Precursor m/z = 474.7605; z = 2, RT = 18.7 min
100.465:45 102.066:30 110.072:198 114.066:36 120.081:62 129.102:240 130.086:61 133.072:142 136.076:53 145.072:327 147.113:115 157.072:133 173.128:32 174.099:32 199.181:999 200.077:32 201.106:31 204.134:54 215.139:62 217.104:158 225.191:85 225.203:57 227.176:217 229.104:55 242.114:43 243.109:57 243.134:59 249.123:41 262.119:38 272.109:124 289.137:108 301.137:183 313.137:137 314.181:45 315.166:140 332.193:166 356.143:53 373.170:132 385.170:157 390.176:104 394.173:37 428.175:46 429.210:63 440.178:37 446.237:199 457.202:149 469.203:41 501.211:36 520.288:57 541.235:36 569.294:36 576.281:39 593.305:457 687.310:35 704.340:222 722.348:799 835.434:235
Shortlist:
  LLEFNQGK (confidence 99%)
Chemical formula: C43H69N11O13 | Calculated monoisotopic mass: 947.5076 Da | Share of listed intensity explained: 60% | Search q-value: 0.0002 | Order taken from the database: none
Labelled peaks:
100.465 45 n/a
102.066 30 n/a
110.072 198 n/a
114.066 36 n/a
120.081 62 imm(F)
129.102 240 y1-H2O
130.086 61 y1-NH3
133.072 142 n/a
136.076 53 n/a
145.072 327 n/a
147.113 115 y1
157.072 133 n/a
173.128 32 n/a
174.099 32 n/a
199.181 999 a2
200.077 32 n/a
201.106 31 n/a
204.134 54 y2
215.139 62 internal-LE-CO
217.104 158 n/a
225.191 85 n/a
225.203 57 n/a
227.176 217 b2
229.104 55 n/a
242.114 43 n/a
243.109 57 internal-NQ
243.134 59 internal-LE
249.123 41 n/a
262.119 38 internal-FN
272.109 124 n/a
289.137 108 n/a
301.137 183 n/a
313.137 137 n/a
314.181 45 y3-H2O
315.166 140 y3-NH3
332.193 166 y3
356.143 53 n/a
373.170 132 n/a
385.170 157 n/a
390.176 104 internal-FNQ
394.173 37 n/a
428.175 46 n/a
429.210 63 y4-NH3
440.178 37 n/a
446.237 199 y4
457.202 149 n/a
469.203 41 n/a
501.211 36 n/a
520.288 57 n/a
541.235 36 n/a
569.294 36 n/a
576.281 39 y5-NH3
593.305 457 y5
687.310 35 n/a
704.340 222 y6-H2O
722.348 799 y6
835.434 235 y7

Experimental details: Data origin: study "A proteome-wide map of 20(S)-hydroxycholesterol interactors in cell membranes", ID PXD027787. Sampled organism(s): Mus musculus. Sample conditions: strain: NIH3T3; material: cell lysate; extract: biotinylated 20(S)-hydroxycholesterol probe pulldown. The digestion used trypsin. Spectra were acquired by HCD fragmentation.